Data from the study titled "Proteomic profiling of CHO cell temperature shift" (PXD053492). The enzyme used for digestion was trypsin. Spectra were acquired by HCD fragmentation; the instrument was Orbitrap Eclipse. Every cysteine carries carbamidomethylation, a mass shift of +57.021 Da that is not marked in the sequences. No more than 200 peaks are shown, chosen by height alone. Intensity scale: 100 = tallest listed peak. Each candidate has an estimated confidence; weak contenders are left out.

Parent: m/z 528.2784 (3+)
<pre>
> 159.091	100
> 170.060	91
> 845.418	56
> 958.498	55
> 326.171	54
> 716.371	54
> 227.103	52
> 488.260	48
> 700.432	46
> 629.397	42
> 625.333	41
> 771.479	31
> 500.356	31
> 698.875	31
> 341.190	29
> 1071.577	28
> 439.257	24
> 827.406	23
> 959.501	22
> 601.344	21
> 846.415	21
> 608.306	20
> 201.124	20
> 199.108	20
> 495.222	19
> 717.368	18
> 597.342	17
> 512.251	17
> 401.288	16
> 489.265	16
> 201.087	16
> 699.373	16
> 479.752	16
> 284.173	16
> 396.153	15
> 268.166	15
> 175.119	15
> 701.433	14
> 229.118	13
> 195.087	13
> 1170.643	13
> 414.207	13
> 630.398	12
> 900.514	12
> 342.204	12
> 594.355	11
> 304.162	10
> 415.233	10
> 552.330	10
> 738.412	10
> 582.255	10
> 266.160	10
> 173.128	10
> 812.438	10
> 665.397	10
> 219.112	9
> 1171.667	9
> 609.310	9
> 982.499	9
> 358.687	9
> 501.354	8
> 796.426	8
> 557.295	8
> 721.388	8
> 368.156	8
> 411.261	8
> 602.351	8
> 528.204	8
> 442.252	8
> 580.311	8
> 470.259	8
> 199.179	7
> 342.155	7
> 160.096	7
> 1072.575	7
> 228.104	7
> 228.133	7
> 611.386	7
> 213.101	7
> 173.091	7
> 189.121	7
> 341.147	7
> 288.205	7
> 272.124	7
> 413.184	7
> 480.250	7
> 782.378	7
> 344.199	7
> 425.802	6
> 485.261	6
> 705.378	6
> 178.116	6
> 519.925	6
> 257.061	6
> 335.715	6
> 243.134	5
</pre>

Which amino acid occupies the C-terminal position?
The residue is lysine (K).

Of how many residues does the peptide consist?
Peptide length = 13 residues.

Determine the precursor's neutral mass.
That works out to 1581.813 Da: (m/z − 1.00728) × 3.

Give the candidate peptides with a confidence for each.
WPEVIIEDLFGHK
Confidence: 0.99

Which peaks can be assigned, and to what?
Imm-W 159.091
Imm-W+i 160.096
y2-H2O 266.160
y2 284.173
internal PEV 326.171
y3 341.190
internal FGH 342.155
internal EVI 342.204
y6^2 358.687
b3 413.184
y7-H2O^2 414.207
internal PEVI 439.257
y8^2 479.752
y8^2+i 480.250
y4 488.260
y4+i 489.265
b4 512.251
a5 597.342
y5 601.344
y5+i 602.351
b5 625.333
y12^2 698.875
y12^2+i 699.373
y6 716.371
y6+i 717.368
b6 738.412
y7-H2O 827.406
y7 845.418
y7+i 846.415
y8 958.498
y8+i 959.501
b8 982.499
y9 1071.577
y9+i 1072.575
y10 1170.643

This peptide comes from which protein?
Lipase (Lipa, G3HQY6), residues 217 to 229; it is shared, with other genes numbering 1.

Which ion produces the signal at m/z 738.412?
The ion b6 accounts for m/z 738.412: the first 6 residues (WPEVII), charge 1+.